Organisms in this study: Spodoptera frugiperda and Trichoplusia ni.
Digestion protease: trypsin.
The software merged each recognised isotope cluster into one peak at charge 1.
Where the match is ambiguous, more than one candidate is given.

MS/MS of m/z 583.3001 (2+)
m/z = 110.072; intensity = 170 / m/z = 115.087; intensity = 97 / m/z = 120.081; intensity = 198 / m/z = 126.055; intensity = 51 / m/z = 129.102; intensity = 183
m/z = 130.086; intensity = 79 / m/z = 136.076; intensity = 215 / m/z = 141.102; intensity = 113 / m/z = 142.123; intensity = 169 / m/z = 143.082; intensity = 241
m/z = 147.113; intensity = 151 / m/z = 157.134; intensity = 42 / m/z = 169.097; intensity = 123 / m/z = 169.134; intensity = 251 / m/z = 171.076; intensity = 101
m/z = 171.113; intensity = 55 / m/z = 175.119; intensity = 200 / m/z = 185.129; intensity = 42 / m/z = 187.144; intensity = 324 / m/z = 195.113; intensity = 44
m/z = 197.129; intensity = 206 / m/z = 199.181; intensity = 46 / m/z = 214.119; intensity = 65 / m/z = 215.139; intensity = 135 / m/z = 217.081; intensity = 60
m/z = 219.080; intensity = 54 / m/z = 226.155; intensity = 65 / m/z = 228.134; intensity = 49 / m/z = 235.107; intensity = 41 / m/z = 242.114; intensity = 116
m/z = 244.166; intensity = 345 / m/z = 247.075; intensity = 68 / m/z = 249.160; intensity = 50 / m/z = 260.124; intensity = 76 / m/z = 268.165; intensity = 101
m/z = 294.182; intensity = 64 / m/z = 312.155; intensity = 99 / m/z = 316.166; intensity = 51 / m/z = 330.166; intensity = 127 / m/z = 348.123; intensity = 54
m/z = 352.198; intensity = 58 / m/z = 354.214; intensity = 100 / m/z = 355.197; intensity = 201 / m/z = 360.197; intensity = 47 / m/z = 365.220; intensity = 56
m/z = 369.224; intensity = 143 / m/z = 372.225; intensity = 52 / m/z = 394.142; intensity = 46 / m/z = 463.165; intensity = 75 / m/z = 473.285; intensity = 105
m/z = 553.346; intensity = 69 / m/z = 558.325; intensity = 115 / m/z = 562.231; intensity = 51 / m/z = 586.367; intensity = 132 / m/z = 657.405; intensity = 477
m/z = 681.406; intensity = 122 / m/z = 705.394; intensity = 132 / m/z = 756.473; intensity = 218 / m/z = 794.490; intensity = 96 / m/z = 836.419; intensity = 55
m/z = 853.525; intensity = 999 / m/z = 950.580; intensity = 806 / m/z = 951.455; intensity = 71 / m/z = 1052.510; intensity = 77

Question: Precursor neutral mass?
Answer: 1164.586 Da, the result of (m/z minus 1.00728) times 2.

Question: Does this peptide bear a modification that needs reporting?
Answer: None.

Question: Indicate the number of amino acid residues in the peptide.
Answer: Its length is 10 residues.

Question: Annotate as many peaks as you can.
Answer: 120.081 = immonium F, 129.102 = y1-H2O, 130.086 = y1-NH3, 147.113 = y1, 187.144 = a2, 197.129 = b2-H2O, 215.139 = b2, 226.155 = y2-H2O, 244.166 = y2, 312.155 = b3-H2O, 330.166 = b3, 348.123 = int TDM, 354.214 = y3-H2O, 355.197 = y3-NH3, 372.225 = y3, 394.142 = int DMF, 558.325 = y5, 705.394 = y6, 951.455 = y8, 1052.510 = y9

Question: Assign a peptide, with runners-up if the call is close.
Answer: ITDMFSVQPK
Match confidence: high

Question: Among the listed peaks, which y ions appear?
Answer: y1, y2, y3, y5, y6, y8 and y9.

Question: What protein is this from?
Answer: DNA polymerase epsilon catalytic subunit (LOC118275632, A0A9R0DDN0, Spodoptera frugiperda), residues 1182 to 1191; the same sequence is also encoded elsewhere (other genes: 1).

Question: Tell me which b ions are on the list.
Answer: b2 and b3.